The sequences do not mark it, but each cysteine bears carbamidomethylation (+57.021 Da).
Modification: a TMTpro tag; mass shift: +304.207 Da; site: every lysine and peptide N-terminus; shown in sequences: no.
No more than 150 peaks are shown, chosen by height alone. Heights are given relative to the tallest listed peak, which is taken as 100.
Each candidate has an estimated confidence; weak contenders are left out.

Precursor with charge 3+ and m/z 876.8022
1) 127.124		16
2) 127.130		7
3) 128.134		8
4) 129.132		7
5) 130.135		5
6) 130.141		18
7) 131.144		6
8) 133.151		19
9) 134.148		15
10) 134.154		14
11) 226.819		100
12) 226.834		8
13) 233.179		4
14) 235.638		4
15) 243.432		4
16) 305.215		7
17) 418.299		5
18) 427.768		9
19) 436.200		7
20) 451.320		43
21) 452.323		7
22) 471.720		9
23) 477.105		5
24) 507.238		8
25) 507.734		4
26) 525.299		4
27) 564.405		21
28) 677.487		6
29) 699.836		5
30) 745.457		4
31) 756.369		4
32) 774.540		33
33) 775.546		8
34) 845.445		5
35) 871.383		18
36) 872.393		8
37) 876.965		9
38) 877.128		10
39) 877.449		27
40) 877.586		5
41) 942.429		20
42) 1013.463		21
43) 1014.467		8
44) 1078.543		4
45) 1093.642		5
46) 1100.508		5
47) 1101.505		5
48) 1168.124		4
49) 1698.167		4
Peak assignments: {"451.320": "y1", "564.405": "y2", "677.487": "y3", "774.540": "y4", "525.299": "b2", "756.369": "b4", "871.383": "b5", "942.429": "b6", "1013.463": "b7", "1100.508": "b8", "305.215": "intact tag", "127.124": "reporter", "127.130": "reporter", "128.134": "reporter", "129.132": "reporter", "130.135": "reporter", "130.141": "reporter", "131.144": "reporter", "133.151": "reporter", "134.148": "reporter", "134.154": "reporter", "452.323": "y1+i", "775.546": "y4+i", "872.393": "b5+i", "1014.467": "b7+i", "1101.505": "b8+i"}
Sequence: GYCADAASGQLDLNNPLIK - near certain, 99%
Modifications: only the fixed ones
Molecular formula: C102[13C]14H188N26[15N]4O36S
Calculated monoisotopic mass: 2627.3874 Da
Mass error: -1.0 ppm
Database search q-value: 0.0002
Precursor neutral mass: 2627.385 Da
Order not fixed by the main ion series: G1-Y2, C3-A4, G9-N15

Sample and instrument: The digestion used trypsin. These spectra were measured on Orbitrap Fusion Lumos.